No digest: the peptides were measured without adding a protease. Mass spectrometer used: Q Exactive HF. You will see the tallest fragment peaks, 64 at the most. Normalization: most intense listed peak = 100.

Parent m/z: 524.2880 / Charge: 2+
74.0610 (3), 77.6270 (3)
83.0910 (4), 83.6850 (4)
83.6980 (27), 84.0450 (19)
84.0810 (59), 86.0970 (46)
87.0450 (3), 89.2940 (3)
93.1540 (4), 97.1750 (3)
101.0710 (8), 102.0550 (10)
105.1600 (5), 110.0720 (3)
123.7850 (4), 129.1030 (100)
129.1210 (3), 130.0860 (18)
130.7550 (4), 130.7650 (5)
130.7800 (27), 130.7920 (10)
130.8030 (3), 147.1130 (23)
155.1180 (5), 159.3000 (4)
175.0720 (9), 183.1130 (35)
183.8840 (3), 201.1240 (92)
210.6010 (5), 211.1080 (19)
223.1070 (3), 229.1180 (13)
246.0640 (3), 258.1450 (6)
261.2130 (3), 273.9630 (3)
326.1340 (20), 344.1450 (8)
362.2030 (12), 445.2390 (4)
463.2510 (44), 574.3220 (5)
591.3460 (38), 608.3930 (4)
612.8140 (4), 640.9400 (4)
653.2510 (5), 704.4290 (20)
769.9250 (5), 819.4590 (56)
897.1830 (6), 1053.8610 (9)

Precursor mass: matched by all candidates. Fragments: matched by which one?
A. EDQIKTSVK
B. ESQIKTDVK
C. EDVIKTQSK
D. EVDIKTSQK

D
Compare the matched b and y ions: 1 for A, 1 for B, 6 for C and 8 for D.

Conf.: very strong
Assigned peaks: 74.0610 (imm(T)), 84.0450 (imm(E-H2O)), 84.0810 (imm(K-NH3)), 86.0970 (imm(L/I)), 101.0710 (imm(Q)), 102.0550 (a1), 129.1030 (y1-H2O), 130.0860 (y1-NH3), 147.1130 (y1), 201.1240 (a2), 211.1080 (b2-H2O), 229.1180 (b2), 258.1450 (y2-NH3), 326.1340 (b3-H2O), 344.1450 (b3), 362.2030 (y3), 445.2390 (y4-H2O), 463.2510 (y4), 574.3220 (y5-NH3), 591.3460 (y5), 704.4290 (y6), 819.4590 (y7)